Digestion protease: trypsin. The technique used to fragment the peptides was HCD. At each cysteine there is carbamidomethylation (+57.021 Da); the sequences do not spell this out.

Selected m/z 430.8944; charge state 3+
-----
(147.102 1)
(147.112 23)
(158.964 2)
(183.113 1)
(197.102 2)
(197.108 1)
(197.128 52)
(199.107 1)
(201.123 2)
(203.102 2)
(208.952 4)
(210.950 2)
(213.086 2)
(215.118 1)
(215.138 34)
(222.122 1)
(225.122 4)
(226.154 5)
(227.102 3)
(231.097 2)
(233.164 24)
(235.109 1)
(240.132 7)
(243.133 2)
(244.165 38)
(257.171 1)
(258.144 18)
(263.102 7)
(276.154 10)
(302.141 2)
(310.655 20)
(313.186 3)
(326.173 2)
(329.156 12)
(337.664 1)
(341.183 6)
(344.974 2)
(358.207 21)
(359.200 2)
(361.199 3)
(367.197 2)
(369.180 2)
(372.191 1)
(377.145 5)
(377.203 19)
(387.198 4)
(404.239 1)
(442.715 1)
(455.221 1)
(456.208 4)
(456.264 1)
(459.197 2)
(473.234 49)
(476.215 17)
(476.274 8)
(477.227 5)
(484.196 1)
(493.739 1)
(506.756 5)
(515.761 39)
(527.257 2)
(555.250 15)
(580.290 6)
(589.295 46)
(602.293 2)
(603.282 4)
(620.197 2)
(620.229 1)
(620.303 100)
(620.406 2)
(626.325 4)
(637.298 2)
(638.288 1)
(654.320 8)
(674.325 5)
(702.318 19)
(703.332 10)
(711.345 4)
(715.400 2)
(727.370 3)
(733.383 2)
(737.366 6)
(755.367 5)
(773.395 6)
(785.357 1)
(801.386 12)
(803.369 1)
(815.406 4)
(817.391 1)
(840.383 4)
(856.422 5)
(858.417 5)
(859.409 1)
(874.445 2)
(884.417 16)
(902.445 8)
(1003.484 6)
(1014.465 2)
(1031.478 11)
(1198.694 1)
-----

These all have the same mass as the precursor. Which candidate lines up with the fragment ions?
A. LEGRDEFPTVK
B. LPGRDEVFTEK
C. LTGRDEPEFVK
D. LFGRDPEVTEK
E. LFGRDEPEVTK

It is D, LFGRDPEVTEK. Count the b and y ions that match: 4 for A, 4 for B, 4 for C, 8 for D and 6 for E.

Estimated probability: 99%
Labelled peaks:
- y1, 147.112
- y2, 276.154
- y3, 377.203
- y4, 476.274
- y7, 817.391
- y9²⁺, 515.761
- y10²⁺, 589.295
- b7, 815.406
- y2-H2O, 258.144
- y9-H2O²⁺, 506.756
- y10-H2O²⁺, 580.290
- a2, 233.164
- int(PEV), 326.173
- int(GRD), 329.156
- int(FGR), 361.199
Probable second peptide in the scan: EIFDNPK/2 at m/z 431.72, with b2 243.133, y2 244.165, y3 358.207, y4 473.234, y5 620.303, y6 733.383